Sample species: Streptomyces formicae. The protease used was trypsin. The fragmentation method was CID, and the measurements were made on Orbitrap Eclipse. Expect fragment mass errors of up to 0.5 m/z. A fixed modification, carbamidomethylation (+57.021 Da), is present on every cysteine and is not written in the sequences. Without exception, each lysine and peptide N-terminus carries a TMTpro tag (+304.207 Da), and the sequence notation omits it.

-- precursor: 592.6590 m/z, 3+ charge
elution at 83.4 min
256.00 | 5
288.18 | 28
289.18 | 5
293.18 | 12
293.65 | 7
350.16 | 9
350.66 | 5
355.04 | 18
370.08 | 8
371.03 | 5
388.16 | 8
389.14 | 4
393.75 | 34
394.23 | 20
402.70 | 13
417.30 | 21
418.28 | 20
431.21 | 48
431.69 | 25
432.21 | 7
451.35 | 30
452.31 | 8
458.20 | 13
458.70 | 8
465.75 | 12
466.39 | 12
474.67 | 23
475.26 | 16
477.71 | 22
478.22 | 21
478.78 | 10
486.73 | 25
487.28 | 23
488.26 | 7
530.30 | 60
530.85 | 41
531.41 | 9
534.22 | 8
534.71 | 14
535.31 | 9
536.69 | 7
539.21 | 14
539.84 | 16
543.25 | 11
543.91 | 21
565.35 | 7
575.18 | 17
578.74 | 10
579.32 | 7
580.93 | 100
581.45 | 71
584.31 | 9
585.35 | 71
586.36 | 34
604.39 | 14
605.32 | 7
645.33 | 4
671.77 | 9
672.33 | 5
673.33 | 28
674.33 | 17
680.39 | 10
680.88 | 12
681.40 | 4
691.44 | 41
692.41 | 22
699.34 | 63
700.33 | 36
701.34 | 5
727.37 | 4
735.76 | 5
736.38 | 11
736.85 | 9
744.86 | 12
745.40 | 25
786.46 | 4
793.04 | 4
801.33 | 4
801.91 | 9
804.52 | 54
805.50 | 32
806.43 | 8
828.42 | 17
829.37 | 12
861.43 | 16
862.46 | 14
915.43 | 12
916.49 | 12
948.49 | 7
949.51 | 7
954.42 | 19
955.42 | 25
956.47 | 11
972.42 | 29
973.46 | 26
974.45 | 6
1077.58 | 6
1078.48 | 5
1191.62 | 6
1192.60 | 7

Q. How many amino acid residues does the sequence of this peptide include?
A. The peptide has 13 residues.

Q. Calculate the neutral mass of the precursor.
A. Mass (neutral) 1774.955 Da, computed as (m/z − 1.00728) × 3.

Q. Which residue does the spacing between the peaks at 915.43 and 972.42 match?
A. The spacing of 56.99 matches glycine (G), whose residue mass is 57.02.

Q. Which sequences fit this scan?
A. IWSLGSENPAELR, high

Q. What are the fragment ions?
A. 288.18 y2; 417.30 y3; 585.35 y5; 293.18 y5^2; 699.34 y6; 350.16 y6^2; 828.42 y7; 915.43 y8; 458.20 y8^2; 972.42 y9; 486.73 y9^2; 543.25 y10^2; 604.39 b2; 691.44 b3; 804.52 b4; 861.43 b5; 431.21 b5^2; 948.49 b6; 475.26 b6^2; 1077.58 b7; 539.21 b7^2; 1191.62 b8; 744.86 b11^2; 801.91 b12^2; 955.42 y9-17; 786.46 b4-18; 465.75 b6-18^2; 530.30 b7-18^2; 586.36 y5 isotope; 605.32 b2 isotope; 692.41 b3 isotope; 700.33 y6 isotope; 805.50 b4 isotope; 829.37 y7 isotope; 956.47 y9-17 isotope; 1078.48 b7 isotope

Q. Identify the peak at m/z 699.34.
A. The signal at m/z 699.34 is annotated y6: the last 6 residues (NPAELR), charge 1+.